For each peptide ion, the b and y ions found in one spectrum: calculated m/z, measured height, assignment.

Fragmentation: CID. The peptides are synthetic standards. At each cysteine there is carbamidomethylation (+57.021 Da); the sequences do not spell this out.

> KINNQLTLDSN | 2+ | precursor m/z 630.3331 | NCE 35
220.0928 -> 15 [y2]
242.1863 -> 3 [b2]
299.6690 -> 7 [b5(2+)]
335.1198 -> 23 [y3]
356.2292 -> 7 [b3]
406.7349 -> 3 [b7(2+)]
448.2038 -> 28 [y4]
463.2769 -> 5 [b8(2+)]
470.2722 -> 9 [b4]
520.7904 -> 23 [b9(2+)]
549.2515 -> 72 [y5]
564.3064 -> 86 [b10(2+)]
598.3307 -> 48 [b5]
662.3356 -> 22 [y6]
711.4148 -> 80 [b6]
790.3941 -> 28 [y7]
812.4625 -> 79 [b7]
904.4371 -> 10 [y8]
925.5466 -> 100 [b8]
1018.4800 -> 7 [y9]
1040.5735 -> 55 [b9]
1127.6055 -> 32 [b10]

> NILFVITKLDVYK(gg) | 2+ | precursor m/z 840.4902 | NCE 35
261.1557 -> 28 [y1]
341.2183 -> 20 [b3]
424.2191 -> 100 [y2]
440.2504 -> 1 [y6(2+)]
488.2867 -> 18 [b4]
523.2875 -> 21 [y3]
579.3501 -> 2 [b10(2+)]
587.3552 -> 26 [b5]
596.8505 -> 2 [y9(2+)]
638.3144 -> 18 [y4]
670.3846 -> 12 [y10(2+)]
700.4392 -> 20 [b6]
726.9267 -> 28 [y11(2+)]
751.3985 -> 26 [y5]
783.4687 -> 64 [y12(2+)]
801.4869 -> 18 [b7]
879.4935 -> 31 [y6]
929.5818 -> 7 [b8]
980.5411 -> 52 [y7]
1042.6659 -> 18 [b9]
1093.6252 -> 56 [y8]
1157.6929 -> 36 [b10]
1192.6936 -> 42 [y9]
1256.7612 -> 93 [b11]
1339.7620 -> 30 [y10]
1419.8246 -> 43 [b12]
1452.8461 -> 8 [y11]

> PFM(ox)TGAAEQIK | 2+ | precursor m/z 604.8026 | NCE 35
245.1284 -> 28 [b2]
260.1969 -> 6 [y2]
294.6712 -> 4 [y5(2+)]
358.7005 -> 2 [y7(2+)]
388.2554 -> 10 [y3]
392.1638 -> 40 [b3]
482.7420 -> 11 [y9(2+)]
493.2115 -> 17 [b4]
517.2980 -> 18 [y4]
550.2330 -> 6 [b5]
556.2762 -> 24 [y10(2+)]
588.3351 -> 30 [y5]
621.2701 -> 8 [b6]
659.3723 -> 24 [y6]
692.3073 -> 7 [b7]
716.3937 -> 64 [y7]
817.4414 -> 100 [y8]
821.3498 -> 8 [b8]
949.4084 -> 12 [b9]
964.4768 -> 92 [y9]
1062.4924 -> 15 [b10]
1111.5452 -> 14 [y10]

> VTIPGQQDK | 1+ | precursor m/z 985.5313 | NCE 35
411.2602 -> 4 [b4]
575.2784 -> 2 [y5]
672.3311 -> 100 [y6]
724.3988 -> 1 [b7]
785.4152 -> 13 [y7]
839.4258 -> 5 [b8]
886.4629 -> 1 [y8]

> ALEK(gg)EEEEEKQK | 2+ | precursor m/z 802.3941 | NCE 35
275.1714 -> 11 [y2]
314.1711 -> 3 [b3]
403.2664 -> 34 [y3]
524.7433 -> 1 [y8(2+)]
532.3090 -> 40 [y4]
536.7433 -> 5 [b8(2+)]
556.3090 -> 22 [b4]
645.8123 -> 84 [y9(2+)]
661.3515 -> 42 [y5]
665.3121 -> 3 [b10(2+)]
685.3515 -> 18 [b5]
710.3336 -> 86 [y10(2+)]
729.3414 -> 32 [b11(2+)]
766.8755 -> 29 [y11(2+)]
790.3941 -> 26 [y6]
814.3941 -> 7 [b6]
919.4367 -> 75 [y7]
943.4367 -> 42 [b7]
1048.4794 -> 100 [y8]
1072.4794 -> 35 [b8]
1201.5219 -> 72 [b9]
1290.6172 -> 13 [y9]
1329.6168 -> 41 [b10]
1419.6598 -> 6 [y10]
1457.6754 -> 26 [b11]